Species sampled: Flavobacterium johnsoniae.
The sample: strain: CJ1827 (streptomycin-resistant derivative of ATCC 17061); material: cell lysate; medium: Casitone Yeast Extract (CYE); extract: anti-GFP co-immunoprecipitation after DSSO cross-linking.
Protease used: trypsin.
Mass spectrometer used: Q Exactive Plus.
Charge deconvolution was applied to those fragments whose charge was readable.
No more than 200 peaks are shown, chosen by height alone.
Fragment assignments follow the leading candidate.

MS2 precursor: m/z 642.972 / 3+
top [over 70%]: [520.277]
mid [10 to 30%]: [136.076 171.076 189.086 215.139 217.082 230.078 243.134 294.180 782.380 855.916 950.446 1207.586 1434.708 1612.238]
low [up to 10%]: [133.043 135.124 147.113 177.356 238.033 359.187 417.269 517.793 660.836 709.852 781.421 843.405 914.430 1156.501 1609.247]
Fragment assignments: y1 +K at 147.113, y2 +F at 294.180, y4 +PE at 520.277, y8 at 950.446, y10 +EK at 1207.586, y11²⁺ +L at 660.836, y12 +N at 1434.708, y13²⁺ +E at 782.380, y14²⁺ +F at 855.916, b2 +TD at 217.082, a2 at 189.086, int(LE-CO) at 215.139, int(LE) at 243.134
Top candidate: TDFENLEKSDLDPEFK
Confidence: very high
Molecular formula: C85H127N19O32
Explained intensity: 64%
Backbone bonds with an ion: 9 of 15
From protein: Thiol-disulfide isomerase or thioredoxin (SAMN05444388_101701, A0A1M5H5D7)
Taxon: Flavobacterium johnsoniae
Observed mass: 1925.894 Da
Order not fixed by the main ion series: T1-D2, E7-K8, S9-D12, P13-E14